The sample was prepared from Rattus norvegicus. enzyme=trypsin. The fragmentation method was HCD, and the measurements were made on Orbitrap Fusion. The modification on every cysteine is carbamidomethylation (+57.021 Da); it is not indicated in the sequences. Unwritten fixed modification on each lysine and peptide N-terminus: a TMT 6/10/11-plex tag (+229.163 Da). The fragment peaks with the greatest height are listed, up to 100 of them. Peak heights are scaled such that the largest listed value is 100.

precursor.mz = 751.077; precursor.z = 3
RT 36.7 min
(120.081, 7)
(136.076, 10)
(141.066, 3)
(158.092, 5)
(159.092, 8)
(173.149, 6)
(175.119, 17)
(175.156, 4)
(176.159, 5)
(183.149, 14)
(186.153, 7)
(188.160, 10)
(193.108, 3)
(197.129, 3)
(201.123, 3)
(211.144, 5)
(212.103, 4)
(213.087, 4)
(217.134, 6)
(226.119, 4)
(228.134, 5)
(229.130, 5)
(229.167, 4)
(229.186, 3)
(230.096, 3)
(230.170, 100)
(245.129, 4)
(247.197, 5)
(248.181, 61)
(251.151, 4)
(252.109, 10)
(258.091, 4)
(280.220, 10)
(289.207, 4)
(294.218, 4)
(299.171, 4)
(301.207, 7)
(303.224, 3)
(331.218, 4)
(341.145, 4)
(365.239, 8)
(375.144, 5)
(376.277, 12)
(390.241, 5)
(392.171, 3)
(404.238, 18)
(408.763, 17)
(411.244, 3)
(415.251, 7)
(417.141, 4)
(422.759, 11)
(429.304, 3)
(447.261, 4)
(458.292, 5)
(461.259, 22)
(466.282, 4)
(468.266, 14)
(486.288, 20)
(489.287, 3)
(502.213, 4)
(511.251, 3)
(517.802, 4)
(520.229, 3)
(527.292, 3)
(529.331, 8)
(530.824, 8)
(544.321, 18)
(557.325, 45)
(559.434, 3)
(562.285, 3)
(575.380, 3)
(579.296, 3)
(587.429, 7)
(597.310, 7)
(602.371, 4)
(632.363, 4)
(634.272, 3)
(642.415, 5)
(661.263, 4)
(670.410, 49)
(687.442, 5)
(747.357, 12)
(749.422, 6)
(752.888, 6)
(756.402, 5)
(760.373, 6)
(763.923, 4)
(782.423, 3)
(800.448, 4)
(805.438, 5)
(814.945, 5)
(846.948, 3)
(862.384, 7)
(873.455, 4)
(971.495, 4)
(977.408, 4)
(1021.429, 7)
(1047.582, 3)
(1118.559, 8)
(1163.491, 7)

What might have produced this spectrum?
ANAALHNIVFSQPDQGLAR
Estimated probability: 99%
Runners-up: none

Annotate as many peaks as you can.
175.119 (y(1) +R) | 544.321 (y(5)) | 756.402 (y(7) +PD) | 971.495 (y(9) +SQ) | 1118.559 (y(10) +F) | 301.207 (b(1) +A) | 415.251 (b(2) +N) | 486.288 (b(3) +A) | 557.325 (b(4) +A) | 670.410 (b(5) +L) | 404.238 (b(6)(2+) +H) | 461.259 (b(7)(2+) +N) | 517.802 (b(8)(2+) +I) | 158.092 (y(1)-NH3) | 229.130 (y(2)-NH3) | 527.292 (y(5)-NH3) | 632.363 (b(10)-NH3(2+)) | 458.292 (a(3)) | 529.331 (a(4)) | 642.415 (a(5)) | 299.171 (int QGL) | 341.145 (int QPD) | 447.261 (int IVFS) | 511.251 (int PDQGL) | 120.081 (immonium F) | 230.170 (intact tag)

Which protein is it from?
APC regulator of WNT signaling pathway 2 (Apc2, A0ABK0LAD0), residues 453 to 471.

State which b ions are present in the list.
b1, b2, b3, b4, b5, b6, b7 and b8.

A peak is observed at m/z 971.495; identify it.
m/z: 971.495 | Ion: y(9) | Description: the last 9 residues (SQPDQGLAR), charge 1+

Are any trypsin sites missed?
None.